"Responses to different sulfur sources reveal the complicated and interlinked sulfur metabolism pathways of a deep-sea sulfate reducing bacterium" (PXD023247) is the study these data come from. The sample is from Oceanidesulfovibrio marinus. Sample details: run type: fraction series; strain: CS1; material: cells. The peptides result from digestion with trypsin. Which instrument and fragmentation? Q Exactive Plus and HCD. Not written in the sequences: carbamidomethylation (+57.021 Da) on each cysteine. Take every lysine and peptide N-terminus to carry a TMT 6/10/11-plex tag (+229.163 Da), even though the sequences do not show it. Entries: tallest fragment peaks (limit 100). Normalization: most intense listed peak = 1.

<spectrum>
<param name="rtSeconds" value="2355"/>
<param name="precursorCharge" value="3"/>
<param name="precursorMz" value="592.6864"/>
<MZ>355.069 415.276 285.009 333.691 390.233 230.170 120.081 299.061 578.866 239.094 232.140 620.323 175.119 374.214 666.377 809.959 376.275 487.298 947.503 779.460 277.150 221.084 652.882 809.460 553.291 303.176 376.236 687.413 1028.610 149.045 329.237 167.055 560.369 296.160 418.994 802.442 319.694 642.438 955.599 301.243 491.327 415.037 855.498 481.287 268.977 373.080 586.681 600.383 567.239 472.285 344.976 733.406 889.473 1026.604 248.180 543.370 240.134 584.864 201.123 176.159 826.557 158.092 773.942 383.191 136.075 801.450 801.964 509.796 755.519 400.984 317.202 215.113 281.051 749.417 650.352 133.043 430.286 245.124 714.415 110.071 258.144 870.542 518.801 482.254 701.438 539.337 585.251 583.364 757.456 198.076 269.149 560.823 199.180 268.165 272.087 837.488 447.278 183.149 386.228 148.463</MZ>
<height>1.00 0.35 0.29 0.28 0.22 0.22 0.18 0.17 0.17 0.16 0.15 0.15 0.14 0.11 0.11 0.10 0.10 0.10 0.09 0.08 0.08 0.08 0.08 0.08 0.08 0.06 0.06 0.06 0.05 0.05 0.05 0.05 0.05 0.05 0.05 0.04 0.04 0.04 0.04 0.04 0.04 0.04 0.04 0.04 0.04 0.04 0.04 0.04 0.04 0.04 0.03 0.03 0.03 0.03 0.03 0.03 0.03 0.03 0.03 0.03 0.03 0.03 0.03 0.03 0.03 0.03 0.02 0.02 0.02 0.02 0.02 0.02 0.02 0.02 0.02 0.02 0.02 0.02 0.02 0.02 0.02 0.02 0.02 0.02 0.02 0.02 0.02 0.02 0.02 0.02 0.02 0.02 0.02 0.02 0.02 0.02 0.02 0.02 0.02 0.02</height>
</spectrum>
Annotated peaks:
- y1+ +R, 175.119
- y4+ +PIS, 472.285
- y5++ +K, 415.276
- y8++ +LVD, 578.866
- b4+, 620.323
- b5+ +L, 733.406
- b7+ +VD, 947.503
- b8++ +K, 652.882
- y1-NH3+, 158.092
- y2-NH3+, 245.124
- y7-NH3+, 1026.604
- prec-H2O+++, 586.681
- imm F, 120.081
- whole tag, 230.170
Leading candidate: GFADLVDKPISR - high
Chemical formula: C75[13C]8H136N18[15N]2O22; Calculated monoisotopic mass: 1775.0347 Da; Mass error: +1.5 ppm; Intensity explained: 23%; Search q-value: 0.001; Residues the ladder does not order: G1-D4, V6-D7, P9-S11